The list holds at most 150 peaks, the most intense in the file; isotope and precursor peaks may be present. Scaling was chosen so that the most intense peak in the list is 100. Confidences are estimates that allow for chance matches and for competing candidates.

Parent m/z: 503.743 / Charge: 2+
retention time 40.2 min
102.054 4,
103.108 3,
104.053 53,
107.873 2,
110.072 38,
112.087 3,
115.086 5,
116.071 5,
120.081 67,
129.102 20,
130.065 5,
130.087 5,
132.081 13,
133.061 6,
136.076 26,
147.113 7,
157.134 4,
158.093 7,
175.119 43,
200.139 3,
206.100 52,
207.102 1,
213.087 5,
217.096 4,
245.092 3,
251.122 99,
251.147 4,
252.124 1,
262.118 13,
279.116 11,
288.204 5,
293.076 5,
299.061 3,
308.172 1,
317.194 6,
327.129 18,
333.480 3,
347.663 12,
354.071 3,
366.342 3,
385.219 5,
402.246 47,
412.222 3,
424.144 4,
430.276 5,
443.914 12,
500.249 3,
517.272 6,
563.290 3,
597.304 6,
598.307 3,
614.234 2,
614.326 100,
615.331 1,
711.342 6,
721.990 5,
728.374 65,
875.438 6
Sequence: MFNPDNIR 0.99
Share of listed intensity explained: 67%; Bonds covered: 7 of 7; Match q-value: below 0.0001; From protein: Elongation factor 4 (lepA, A0A0B7GSE2); Position in protein: 1-8
Peak identities: imm. M = 104.053, imm. R-NH3 = 112.087, imm. F = 120.081, y1-NH3 = 158.093, y1 = 175.119, int PD = 213.087, a2 = 251.122, a2 isotope = 252.124, int FN = 262.118, b2 = 279.116, y2 = 288.204, int NPD = 327.129, y3-NH3 = 385.219, y3 = 402.246, y4-NH3 = 500.249, y4 = 517.272, y5-NH3 = 597.304, y5-NH3 isotope = 598.307, y5 = 614.326, y5 isotope = 615.331, y6-NH3 = 711.342, y6 = 728.374, y7 = 875.438

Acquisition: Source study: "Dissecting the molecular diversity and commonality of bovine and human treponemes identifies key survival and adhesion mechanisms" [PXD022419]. Protein cleavage by trypsin. The instrument used was Q Exactive.